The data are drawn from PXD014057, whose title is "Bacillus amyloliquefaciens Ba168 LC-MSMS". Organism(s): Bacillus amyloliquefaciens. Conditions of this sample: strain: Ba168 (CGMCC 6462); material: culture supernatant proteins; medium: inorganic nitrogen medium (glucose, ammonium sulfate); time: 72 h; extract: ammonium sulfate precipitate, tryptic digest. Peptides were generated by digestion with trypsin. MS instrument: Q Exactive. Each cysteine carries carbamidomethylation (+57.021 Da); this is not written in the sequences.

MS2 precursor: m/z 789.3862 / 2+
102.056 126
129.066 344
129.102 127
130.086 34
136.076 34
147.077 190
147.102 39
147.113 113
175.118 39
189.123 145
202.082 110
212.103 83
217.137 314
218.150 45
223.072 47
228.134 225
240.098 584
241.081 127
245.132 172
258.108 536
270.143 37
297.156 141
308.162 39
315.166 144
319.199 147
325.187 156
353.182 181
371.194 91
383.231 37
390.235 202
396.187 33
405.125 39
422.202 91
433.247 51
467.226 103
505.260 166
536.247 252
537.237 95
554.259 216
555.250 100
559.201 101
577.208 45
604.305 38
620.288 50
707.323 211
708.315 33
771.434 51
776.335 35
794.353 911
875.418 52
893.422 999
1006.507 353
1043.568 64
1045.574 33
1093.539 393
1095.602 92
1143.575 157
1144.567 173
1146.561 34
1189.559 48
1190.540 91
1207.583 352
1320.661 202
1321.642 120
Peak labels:
* 147.113 = y1
* 218.150 = y2
* 319.199 = y3
* 390.235 = y4
* 505.260 = y5
* 620.288 = y6
* 707.323 = y7
* 794.353 = y8
* 893.422 = y9
* 1006.507 = y10
* 1093.539 = y11
* 1207.583 = y12
* 1320.661 = y13
* 258.108 = b2
* 371.194 = b3
* 129.102 = y1-H2O
* 130.086 = y1-NH3
* 776.335 = y8-H2O
* 875.418 = y9-H2O
* 240.098 = b2-H2O
* 241.081 = b2-NH3
* 353.182 = b3-H2O
* 467.226 = b4-H2O
* 554.259 = b5-H2O
* 102.056 = a1
* 202.082 = internal NS
* 228.134 = internal LN
* 297.156 = internal LNS-H2O
* 315.166 = internal LNS
* 405.125 = internal SSDD
Likeliest peptide: EQLNSIVSSDDATAK - 0.99
Modified residues: none
Matched intensity: 67%
Cleavages seen: 13 of 14
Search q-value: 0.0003
Neutral mass: 1576.758 Da
Residues the ladder does not order: E1-Q2